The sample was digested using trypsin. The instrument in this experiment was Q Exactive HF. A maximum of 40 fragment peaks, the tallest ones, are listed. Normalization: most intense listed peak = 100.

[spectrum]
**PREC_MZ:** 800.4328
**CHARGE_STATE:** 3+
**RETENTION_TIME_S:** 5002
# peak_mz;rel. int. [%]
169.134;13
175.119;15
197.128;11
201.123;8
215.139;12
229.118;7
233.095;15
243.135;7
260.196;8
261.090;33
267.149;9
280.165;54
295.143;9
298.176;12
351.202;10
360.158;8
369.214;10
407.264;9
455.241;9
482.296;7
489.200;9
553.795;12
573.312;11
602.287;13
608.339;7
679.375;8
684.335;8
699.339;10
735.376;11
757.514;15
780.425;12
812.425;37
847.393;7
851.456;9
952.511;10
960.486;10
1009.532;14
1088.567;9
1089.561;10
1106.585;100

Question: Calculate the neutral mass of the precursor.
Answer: Taking the proton mass 1.00728 off the m/z and then multiplying by 3 gives 2398.277 Da.

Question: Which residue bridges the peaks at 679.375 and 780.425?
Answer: A difference of 101.050 is observed; it matches threonine (T), residue mass 101.048.

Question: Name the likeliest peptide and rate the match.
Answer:
1. MEVELPLPVTALPGTATANAYIK [confident]

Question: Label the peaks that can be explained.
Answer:
1106.59  y11
280.17  internal PVT-H2O
812.43  b7
261.09  b2
233.10  a2
1009.53  y10
602.29  b5
169.13  internal PV-CO
553.80  y11(2+)
780.43  y7
215.14  internal EL-CO
298.18  internal PVT
197.13  internal PV
1089.56  y11-NH3
952.51  y9
699.34  b6
369.21  internal PVTA
489.20  b4
1088.57  y11-H2O
851.46  y8
407.26  internal PLPV
360.16  b3
679.38  y6
201.12  internal VT
260.20  y2
229.12  internal EV
608.34  y5
482.30  internal PVTAL
243.14  internal EL